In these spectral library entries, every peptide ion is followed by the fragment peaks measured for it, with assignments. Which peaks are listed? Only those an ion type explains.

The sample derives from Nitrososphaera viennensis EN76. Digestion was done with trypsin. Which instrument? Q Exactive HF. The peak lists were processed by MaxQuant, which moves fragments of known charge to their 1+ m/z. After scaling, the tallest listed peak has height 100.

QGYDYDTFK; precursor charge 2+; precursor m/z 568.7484
84.04;15 imm Q-NH3,
84.08;15 imm K-NH3,
101.07;12 a1,
120.08;25 imm F,
129.10;26 y1-H2O,
130.09;19 y1-NH3,
136.08;100 imm Y,
147.11;32 y1,
158.09;5 a2,
168.08;11 b2-H2O,
169.06;10 b2-NH3,
186.09;6 b2,
251.10;7 int(YD-CO),
279.10;12 int(YD),
294.18;23 y2,
332.12;14 b3-NH3,
395.23;25 y3,
446.17;11 b4-H2O,
447.15;15 b4-NH3,
510.26;25 y4,
673.32;35 y5,
724.26;14 b6-H2O,
788.35;44 y6,
825.30;9 b7-H2O,
951.41;11 y7,
1008.43;9 y8
Conf.: almost certain, 99%